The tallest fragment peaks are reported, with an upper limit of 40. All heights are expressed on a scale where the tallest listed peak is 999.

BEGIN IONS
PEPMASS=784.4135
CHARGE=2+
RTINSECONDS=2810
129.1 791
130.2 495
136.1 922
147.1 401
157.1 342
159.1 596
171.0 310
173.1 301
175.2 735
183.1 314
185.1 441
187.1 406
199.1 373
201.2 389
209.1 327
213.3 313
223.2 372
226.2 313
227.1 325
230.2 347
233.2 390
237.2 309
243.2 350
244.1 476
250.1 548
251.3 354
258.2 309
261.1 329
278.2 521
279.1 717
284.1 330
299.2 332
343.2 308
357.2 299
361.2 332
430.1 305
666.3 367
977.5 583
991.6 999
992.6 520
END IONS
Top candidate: NYGEIPVQEHLLR (doubtful, 30%)
Measured neutral mass: 1566.812 Da
Peak annotations: 136.1 = Imm-Y, 157.1 = y1-H2O, 175.2 = y1, 250.1 = a2, 261.1 = b2-NH3, 278.2 = b2, 991.6 = y8, 992.6 = y8 13C

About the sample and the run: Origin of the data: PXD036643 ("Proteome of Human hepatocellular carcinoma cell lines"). Sample: Homo sapiens. The sample: run type: fraction series; strain: HCCLM3; material: cultured cells; health: hepatocellular carcinoma; medium: DMEM with 10% fetal bovine serum; extract: whole-cell lysate tryptic peptides, high-pH reversed-phase fractionated; fraction: 3. Protease used: trypsin. Acquired on Q Exactive HF with HCD. Fragment tolerance: 0.5 m/z.